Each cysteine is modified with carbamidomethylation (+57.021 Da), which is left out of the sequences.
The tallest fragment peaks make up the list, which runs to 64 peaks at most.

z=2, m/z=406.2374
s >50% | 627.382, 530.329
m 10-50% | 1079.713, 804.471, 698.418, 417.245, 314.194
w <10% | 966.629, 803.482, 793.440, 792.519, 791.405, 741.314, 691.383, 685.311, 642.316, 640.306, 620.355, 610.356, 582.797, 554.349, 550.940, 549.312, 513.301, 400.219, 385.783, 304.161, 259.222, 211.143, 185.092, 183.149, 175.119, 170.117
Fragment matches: 175.119: y1 | 304.161: y2 | 417.245: y3 | 530.329: y4 | 627.382: y5 | 314.194: y5++ | 698.418: y6 | 185.092: b2 | 400.219: y3-NH3 | 513.301: y4-NH3 | 610.356: y5-NH3 | 183.149: int(PL-CO) | 211.143: int(PL)
Possible peptides:
1. [+42.0106]-AAPLLER (confidence 99%)
PTMs: acetylation on the N-terminus | Molecular formula: C36H62N10O11 | Mass error: +0.4 ppm | Matched intensity: 72% | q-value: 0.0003 | Protein match: Uncharacterized protein (LOC112286093, A0A2K1K7E8) | Taxon: Physcomitrium patens | Observed mass: 810.460 Da

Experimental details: The sample was prepared from Physcomitrium patens. Proteolysis was carried out with trypsin. Tandem mass spectra were obtained on LTQ Orbitrap Velos.